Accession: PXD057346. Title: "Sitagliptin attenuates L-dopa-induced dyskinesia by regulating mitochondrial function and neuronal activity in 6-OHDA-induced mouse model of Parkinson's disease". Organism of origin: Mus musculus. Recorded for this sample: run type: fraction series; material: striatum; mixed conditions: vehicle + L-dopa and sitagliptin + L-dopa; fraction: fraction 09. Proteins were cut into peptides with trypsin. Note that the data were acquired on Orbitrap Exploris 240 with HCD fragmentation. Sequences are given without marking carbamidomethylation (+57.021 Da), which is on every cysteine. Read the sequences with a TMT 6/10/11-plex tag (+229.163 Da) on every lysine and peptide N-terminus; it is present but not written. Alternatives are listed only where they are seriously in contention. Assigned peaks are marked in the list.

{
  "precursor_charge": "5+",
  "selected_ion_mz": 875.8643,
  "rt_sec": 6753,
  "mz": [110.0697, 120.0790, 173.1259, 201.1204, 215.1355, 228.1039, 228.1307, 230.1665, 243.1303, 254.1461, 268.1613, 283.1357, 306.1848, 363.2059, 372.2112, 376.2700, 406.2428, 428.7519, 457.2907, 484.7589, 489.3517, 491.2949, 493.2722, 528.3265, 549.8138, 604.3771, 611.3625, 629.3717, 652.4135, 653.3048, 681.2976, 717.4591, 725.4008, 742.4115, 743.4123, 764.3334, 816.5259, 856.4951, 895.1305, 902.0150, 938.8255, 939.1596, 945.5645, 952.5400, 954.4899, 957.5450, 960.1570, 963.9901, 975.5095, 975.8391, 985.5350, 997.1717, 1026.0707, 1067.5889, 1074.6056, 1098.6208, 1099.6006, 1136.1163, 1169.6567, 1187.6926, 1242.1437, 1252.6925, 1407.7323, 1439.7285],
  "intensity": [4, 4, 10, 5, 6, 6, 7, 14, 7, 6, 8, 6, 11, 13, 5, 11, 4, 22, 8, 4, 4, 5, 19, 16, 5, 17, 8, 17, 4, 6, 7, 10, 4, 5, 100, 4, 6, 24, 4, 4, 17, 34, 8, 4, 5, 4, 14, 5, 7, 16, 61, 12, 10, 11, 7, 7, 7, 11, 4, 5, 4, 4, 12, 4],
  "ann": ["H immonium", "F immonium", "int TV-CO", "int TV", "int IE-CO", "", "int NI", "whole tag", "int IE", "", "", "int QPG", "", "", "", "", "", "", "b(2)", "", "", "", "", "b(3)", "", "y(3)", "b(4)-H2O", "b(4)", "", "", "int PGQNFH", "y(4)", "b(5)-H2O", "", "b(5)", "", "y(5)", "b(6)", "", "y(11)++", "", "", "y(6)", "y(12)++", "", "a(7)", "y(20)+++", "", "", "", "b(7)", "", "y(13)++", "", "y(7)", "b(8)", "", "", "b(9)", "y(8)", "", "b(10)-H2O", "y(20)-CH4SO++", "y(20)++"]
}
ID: LNATNIELATVQPGQNFHM(ox)FTKEELEEVIKDI
Match confidence: 99%
PTMs: oxidation on M19
Precursor mass error: -12.3 ppm
Source protein: Proteasome subunit alpha type-5 (Psma5, Q9Z2U1)
Protein positions: 210-241
Species: Mus musculus